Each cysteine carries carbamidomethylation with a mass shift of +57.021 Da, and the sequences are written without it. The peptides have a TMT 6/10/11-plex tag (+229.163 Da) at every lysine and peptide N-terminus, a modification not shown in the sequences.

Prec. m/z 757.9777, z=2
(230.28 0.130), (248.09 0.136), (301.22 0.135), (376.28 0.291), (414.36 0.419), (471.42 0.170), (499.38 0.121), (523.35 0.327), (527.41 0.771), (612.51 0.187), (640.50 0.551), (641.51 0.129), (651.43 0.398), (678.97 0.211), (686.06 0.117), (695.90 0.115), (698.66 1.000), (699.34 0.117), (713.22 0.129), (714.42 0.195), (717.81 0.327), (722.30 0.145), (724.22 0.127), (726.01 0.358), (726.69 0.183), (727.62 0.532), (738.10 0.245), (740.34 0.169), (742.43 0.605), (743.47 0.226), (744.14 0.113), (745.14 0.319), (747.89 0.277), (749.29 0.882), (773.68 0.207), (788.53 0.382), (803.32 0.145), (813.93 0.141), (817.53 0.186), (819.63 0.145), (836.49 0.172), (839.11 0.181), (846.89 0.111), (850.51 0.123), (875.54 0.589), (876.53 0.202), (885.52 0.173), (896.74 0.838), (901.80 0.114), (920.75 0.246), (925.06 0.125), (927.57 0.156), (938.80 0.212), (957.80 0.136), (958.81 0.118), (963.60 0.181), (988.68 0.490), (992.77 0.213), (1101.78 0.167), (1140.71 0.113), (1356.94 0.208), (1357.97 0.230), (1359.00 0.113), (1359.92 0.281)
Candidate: ALLLSHQFK, 99%
Modifications: only the fixed ones
Calculated mass: 1513.9386 Da
Matched intensity: 40%
Bonds covered: 8 of 8
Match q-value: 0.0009
Protein's organism: Homo sapiens
Neutral mass: 1513.941 Da
Residues the ladder does not order: none
Marked peaks: {"301.22": "b1", "376.28": "y1", "414.36": "b2", "499.38": "a3", "523.35": "y2", "527.41": "b3", "612.51": "a4", "640.50": "b4", "641.51": "b4 iso1", "651.43": "y3", "727.62": "b5", "749.29": "prec-H2O 2+", "788.53": "y4", "875.54": "y5", "876.53": "y5 iso1", "988.68": "y6", "992.77": "b7", "1101.78": "y7"}

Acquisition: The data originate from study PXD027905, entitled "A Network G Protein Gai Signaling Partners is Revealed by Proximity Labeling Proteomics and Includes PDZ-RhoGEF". This one is from Homo sapiens. The enzyme used for digestion was trypsin. Fragmentation: CID; instrument: Orbitrap Fusion. Fragment masses are of low resolution, good to about 0.5 m/z.